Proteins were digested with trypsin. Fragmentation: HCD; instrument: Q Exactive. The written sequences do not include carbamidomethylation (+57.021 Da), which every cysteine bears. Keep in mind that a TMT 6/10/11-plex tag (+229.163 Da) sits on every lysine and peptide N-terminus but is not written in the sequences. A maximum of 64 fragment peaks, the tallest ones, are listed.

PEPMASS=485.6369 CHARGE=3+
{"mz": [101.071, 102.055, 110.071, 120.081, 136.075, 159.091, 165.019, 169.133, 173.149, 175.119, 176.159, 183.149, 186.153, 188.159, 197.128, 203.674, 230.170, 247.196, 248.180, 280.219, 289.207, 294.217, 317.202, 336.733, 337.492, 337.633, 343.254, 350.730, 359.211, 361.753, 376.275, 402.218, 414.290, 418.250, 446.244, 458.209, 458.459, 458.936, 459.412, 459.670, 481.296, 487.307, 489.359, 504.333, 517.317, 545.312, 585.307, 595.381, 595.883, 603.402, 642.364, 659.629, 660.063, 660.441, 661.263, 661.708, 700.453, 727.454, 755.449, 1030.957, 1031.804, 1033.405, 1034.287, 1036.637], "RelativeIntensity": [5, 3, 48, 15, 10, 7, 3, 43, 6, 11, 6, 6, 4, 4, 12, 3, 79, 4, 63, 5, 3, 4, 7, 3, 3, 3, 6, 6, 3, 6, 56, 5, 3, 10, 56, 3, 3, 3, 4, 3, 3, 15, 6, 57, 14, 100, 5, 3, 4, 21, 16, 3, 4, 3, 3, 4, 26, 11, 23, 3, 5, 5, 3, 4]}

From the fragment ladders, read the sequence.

The precursor, m/z 485.6369 with charge state 3+, has neutral mass 1453.889 Da.

y series, read from the C-terminus, beginning at water plus a proton (19.018):
y1 376.275: +357.257 = K(+229.16)
y2 504.333: +128.058 = Q
y3 603.402: +99.069 = V
y4 700.453: +97.051 = P
Difference between MH+ and the last y ion: 754.44 = residues left unassigned

b series read N-terminus first; origin at a proton (1.007):
b1 317.202: +316.195 = S with the terminal +229.16
b2 446.244: +129.042 = E
b3 545.312: +99.068 = V
b4 642.364: +97.052 = P
b5 755.449: +113.085 = L/I

With a calculated mass of 1453.891 Da, SEVPLPVQK is the matched peptide. The steps do not tell L from I, so the letters chosen there are not shown by the ladders.

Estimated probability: 99%
Peak identities: 101.07 = Imm-Q; 102.06 = Imm-E; 169.13 = int(VP-CO); 197.13 = int(VP); 230.17 = cleaved tag; 289.21 = a1+; 317.20 = b1+; 350.73 = y4++; 376.28 = y1+; 418.25 = a2+; 446.24 = b2+; 487.31 = y2-NH3+; 504.33 = y2+; 517.32 = a3+; 545.31 = b3+; 603.40 = y3+; 642.36 = b4+; 700.45 = y4+; 727.45 = a5+; 755.45 = b5+